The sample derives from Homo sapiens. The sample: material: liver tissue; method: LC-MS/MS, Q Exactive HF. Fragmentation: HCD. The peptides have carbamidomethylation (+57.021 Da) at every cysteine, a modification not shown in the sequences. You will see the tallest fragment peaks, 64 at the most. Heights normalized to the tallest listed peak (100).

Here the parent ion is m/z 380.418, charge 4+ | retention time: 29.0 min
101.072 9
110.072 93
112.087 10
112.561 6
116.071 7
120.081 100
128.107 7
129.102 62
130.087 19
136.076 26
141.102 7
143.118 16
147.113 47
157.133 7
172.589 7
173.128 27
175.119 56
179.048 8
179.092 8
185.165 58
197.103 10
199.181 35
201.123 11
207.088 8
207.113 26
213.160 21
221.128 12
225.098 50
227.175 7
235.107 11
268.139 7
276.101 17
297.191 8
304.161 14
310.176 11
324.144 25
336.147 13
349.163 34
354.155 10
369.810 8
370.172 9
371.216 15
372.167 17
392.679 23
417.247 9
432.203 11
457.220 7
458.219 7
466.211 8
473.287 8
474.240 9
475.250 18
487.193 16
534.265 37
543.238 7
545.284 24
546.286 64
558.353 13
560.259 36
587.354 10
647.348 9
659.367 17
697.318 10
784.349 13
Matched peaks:
179.048: y1 +C
276.101: y2 +P
432.203: y3 +R
560.259: y4 +Q
697.318: y5 +H
349.163: y5++
784.349: y6 +S
392.679: y6++
466.211: y7++ +F
225.098: b2 +HS
372.167: b3 +F
487.193: b4 +D
543.238: y4-NH3
207.088: b2-H2O
354.155: b3-H2O
197.103: a2
101.072: immonium Q
110.072: immonium H
112.087: immonium R-NH3
120.081: immonium F
Top candidate: HSFDTFSHQRPC
ID confidence: 0.99
Modifications: only the fixed ones; Chemical formula: C65H91N21O20S; Calculated mass: 1517.6470 Da; Matched intensity: 37%; Bond coverage: 10 of 11; Order not shown by the fragments: H1-S2